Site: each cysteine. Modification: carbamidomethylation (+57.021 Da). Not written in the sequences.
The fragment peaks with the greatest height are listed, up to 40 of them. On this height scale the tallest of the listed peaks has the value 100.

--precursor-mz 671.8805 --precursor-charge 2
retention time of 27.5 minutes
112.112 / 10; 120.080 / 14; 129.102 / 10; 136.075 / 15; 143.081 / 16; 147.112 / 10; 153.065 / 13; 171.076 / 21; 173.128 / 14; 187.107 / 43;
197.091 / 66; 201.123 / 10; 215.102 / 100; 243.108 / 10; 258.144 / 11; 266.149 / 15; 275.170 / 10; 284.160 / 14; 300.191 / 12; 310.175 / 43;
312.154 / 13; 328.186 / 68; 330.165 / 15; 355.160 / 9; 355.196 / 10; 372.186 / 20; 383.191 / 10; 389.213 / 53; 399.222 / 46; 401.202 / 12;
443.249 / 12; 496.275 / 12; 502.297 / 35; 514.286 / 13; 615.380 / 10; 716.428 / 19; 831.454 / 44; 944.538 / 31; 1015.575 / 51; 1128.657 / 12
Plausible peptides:
#1 (+42.01)-TAIAIDTILNQK, strong, 90%
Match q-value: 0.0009; Source protein: ATP synthase subunit alpha (Q3U452); Precursor neutral mass: 1341.746 Da; Residues the ladder does not order: T1-A2
Ions assigned: y1 147.11; y2 275.17; y3 389.21; y4 502.30; y5 615.38; y6 716.43; y7 831.45; y8 944.54; y9 1015.58; y10 1128.66; b2 215.10; b3 328.19; b4 399.22; y1-H2O 129.10; y2-NH3 258.14; y3-NH3 372.19; b2-H2O 197.09; b3-H2O 310.18; a2 187.11; a3 300.19; internal NQ 243.11; internal IDT-H2O 312.15; internal IDT 330.17; internal AIDT 401.20; internal IDTI 443.25

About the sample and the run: The sample is from Mus musculus. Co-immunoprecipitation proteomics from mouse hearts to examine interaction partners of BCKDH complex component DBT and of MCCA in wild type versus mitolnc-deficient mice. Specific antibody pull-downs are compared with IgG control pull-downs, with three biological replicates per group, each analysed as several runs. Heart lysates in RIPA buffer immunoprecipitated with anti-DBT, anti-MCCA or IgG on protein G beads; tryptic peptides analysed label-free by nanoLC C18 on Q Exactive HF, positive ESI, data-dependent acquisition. Conditions of this sample: genotype: wild type; treatment: anti-DBT antibody pull-down. Digestion protease: trypsin. The fragmentation method was HCD.